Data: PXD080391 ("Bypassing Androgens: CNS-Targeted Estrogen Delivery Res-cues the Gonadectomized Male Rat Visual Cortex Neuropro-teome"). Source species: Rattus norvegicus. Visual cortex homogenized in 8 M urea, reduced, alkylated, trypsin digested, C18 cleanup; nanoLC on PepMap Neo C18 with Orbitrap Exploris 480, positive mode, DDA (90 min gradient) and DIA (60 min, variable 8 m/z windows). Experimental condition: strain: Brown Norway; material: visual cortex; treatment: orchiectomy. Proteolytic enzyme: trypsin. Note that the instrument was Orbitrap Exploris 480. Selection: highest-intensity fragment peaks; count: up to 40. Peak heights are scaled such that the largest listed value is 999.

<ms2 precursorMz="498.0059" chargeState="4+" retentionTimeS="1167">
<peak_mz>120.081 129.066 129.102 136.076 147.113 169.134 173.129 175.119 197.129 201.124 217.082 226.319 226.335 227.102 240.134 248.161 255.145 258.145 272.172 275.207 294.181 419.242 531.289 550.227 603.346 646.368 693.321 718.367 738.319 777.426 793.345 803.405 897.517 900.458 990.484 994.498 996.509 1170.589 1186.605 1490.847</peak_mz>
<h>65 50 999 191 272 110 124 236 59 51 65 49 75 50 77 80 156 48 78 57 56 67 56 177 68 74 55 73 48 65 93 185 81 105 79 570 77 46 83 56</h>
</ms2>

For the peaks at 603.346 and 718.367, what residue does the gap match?
Between the peaks lies a gap of 115.021, matching aspartate (D), for which the residue mass is 115.027.

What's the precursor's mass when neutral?
The m/z less the proton mass (1.00728), all multiplied by 4, is 1987.994 Da.

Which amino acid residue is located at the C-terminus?
Lysine, i.e. K.

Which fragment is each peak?
147.11 y1+; 275.21 y2+; 603.35 y5+; 718.37 y6+; 990.48 y9+; 1186.61 y11+; 803.41 b6+; 900.46 b7+; 1170.59 b10+; 129.10 y1-H2O+; 136.08 Imm-Y

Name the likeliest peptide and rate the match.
{"RKPEYEPVGNTDEAQKK": "99%"}